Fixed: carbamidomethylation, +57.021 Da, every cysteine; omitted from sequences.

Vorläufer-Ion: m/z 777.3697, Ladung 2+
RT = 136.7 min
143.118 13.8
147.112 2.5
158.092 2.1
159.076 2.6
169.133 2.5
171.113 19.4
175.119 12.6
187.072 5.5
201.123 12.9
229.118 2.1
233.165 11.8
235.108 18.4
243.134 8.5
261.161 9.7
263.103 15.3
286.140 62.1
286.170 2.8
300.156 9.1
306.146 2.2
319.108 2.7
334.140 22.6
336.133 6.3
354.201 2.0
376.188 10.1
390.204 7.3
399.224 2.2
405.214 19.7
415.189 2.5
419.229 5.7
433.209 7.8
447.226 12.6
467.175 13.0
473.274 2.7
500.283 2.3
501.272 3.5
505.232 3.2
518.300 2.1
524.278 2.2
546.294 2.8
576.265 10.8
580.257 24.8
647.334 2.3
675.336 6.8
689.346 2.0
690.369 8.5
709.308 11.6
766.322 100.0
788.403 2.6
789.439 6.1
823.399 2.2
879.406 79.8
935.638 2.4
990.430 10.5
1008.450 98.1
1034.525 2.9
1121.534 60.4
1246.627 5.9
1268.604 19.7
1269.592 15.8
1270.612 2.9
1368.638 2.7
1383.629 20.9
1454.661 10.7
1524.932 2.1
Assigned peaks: no ion series assigned
Proposed peptides: no reliable match
Observed mass: 1552.725 Da

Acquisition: Conditions of this sample: organism: Bdellovibrio bacteriovorus; material: cells; extract: whole cell extract; method: Q Exactive, HCD, 120 min gradient. The digesting enzyme was trypsin. Ion dissociation was performed by HCD.